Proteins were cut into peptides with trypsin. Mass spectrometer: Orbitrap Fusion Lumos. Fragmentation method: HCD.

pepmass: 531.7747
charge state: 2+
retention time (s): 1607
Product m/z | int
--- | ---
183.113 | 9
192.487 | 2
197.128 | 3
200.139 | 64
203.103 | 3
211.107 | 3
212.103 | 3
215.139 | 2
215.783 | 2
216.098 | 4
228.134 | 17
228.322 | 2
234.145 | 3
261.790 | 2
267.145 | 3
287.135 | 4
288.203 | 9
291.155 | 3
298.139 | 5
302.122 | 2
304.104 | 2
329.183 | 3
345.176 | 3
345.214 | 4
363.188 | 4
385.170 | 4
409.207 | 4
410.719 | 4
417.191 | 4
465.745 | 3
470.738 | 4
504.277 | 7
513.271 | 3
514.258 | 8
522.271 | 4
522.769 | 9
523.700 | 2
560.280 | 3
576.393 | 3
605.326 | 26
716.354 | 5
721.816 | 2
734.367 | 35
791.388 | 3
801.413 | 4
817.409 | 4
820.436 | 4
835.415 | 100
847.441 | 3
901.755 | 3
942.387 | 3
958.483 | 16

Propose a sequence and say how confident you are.
NLTETSEIR, 0.99

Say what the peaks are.
y2 +IR 288.203
y4 +SE 504.277
y5 +T 605.326
y6 +E 734.367
y7 +T 835.415
b2 +NL 228.134
b3 +T 329.183
y6-H2O 716.354
y7-H2O 817.409
y7-H2O++ 409.207
y8-H2O++ 465.745
b2-NH3 211.107
a2 200.139
p-H2O++ 522.769
int LT-H2O 197.128
int LT 215.139

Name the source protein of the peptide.
Fatty acid synthase subunit alpha (CTHT_0037740, G0S866, Chaetomium thermophilum), residues 916 to 924.

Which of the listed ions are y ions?
y2, y4, y5, y6 and y7.